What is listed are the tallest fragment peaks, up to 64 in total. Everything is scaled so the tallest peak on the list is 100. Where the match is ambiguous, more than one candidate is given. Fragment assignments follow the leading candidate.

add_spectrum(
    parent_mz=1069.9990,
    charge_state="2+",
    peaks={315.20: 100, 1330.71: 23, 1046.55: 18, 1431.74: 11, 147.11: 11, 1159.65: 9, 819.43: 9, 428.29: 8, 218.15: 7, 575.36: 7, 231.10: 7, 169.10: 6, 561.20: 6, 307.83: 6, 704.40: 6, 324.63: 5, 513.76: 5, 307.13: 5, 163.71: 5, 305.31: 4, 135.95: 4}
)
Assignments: y1 +K = 147.11, y2 +A = 218.15, y3 +P = 315.20, y4 +L = 428.29, y5 +F = 575.36, y6 +E = 704.40, y7 +D = 819.43, y9 +NI = 1046.55, y12 +GNI = 1330.71, y13 +T = 1431.74, b2 +TE = 231.10, b5-H2O = 561.20, int PA = 169.10
Peptide matches: {"TESNM[Oxidation]ETGNINIDEFLPAK": "almost certain, 99%"}
Elemental formula: C90H143N23O35S; Share of listed intensity explained: 84%; Source protein: RNA-binding protein pno1 (LOC113494309, A0A7E5VJL9); Protein positions: 5-23; Organism: Trichoplusia ni; Stretches of unproven order: T1-E2, S3-E6, G8-I10, N11-I12

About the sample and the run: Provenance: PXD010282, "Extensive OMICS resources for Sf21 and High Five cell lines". Species listed for the study: Spodoptera frugiperda and Trichoplusia ni. Conditions of this sample: strain: High Five; material: cells; extract: tryptic peptides, high pH reversed-phase prefractionated; method: MaxQuant Andromeda peak list, HCD FTMS. The proteins were cleaved with trypsin. Multiply charged fragments may be listed at their singly charged m/z, since the data were charge-deconvoluted.